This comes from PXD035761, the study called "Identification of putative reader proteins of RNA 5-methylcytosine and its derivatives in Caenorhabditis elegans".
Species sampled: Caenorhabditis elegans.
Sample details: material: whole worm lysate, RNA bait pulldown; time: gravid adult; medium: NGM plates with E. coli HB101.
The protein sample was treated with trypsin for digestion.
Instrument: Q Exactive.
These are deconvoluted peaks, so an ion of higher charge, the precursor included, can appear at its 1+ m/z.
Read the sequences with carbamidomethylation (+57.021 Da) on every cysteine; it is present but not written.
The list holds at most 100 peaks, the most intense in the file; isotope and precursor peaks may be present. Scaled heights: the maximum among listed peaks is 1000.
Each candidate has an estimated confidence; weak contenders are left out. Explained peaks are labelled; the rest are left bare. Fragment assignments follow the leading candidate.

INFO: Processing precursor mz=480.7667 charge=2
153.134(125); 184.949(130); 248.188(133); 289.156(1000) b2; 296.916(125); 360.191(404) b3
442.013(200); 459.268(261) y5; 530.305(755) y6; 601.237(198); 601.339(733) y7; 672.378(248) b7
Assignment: (fo)-LFAAAGLGGR, probability 90%
Mods: formylation on the N-terminus
Precursor mass error: -0.0 ppm
Cleavages seen: 5 of 9
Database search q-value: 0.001
Protein's organism: Caenorhabditis elegans